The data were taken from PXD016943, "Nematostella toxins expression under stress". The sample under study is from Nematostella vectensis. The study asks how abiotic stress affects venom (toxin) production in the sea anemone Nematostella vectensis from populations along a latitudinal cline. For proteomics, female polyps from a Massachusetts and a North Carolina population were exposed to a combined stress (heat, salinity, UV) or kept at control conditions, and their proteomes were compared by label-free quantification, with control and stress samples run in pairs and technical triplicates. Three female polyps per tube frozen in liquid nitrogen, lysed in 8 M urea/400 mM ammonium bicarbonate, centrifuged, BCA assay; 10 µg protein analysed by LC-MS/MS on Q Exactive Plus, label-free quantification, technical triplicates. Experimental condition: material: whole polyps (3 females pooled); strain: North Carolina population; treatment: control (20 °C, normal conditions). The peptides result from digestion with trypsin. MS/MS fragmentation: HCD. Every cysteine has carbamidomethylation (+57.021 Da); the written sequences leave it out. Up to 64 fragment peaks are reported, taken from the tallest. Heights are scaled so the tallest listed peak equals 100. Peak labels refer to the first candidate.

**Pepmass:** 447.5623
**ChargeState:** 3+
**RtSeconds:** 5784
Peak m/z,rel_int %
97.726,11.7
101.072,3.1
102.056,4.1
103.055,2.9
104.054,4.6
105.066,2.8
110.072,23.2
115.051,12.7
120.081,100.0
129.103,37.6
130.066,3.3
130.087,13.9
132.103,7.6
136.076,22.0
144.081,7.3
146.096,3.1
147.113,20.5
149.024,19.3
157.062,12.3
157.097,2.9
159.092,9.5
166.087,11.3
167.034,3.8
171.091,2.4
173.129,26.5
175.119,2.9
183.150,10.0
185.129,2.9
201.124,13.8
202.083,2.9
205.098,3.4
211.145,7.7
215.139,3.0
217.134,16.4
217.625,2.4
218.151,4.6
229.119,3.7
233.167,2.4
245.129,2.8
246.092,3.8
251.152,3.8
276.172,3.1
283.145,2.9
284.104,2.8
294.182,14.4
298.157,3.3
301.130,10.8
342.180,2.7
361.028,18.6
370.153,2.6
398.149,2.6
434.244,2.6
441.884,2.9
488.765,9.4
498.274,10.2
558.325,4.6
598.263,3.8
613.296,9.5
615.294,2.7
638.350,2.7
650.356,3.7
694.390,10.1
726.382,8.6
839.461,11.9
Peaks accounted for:
* 147.113 = y1 +K
* 294.182 = y2 +F
* 498.274 = y4 +GF
* 613.296 = y5 +D
* 726.382 = y6 +I
* 839.461 = y7 +L
* 488.765 = y8 2+ +H
* 202.083 = b2 +SN
* 615.294 = b5 +YHL
* 129.103 = y1-H2O
* 130.087 = y1-NH3
* 276.172 = y2-H2O
* 598.263 = b5-NH3
* 441.884 = precursor-NH3 3+
* 201.124 = int(ID-CO)
* 205.098 = int(GF)
* 229.119 = int(ID)
* 251.152 = int(HL)
* 301.130 = int(YH)
* 110.072 = immonium H
* 120.081 = immonium F
* 136.076 = immonium Y
Peptide matches: {"SNYHLIDGFFK": "99%"}
Modifications: none; Formula: C64H89N15O17; Precursor error: +6.7 ppm; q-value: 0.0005; From protein: Golgi apparatus protein 1 (NEMVEDRAFT_v1g81294, A7RHA9); Residues: 121-131; Specificity: one end was not made by the enzyme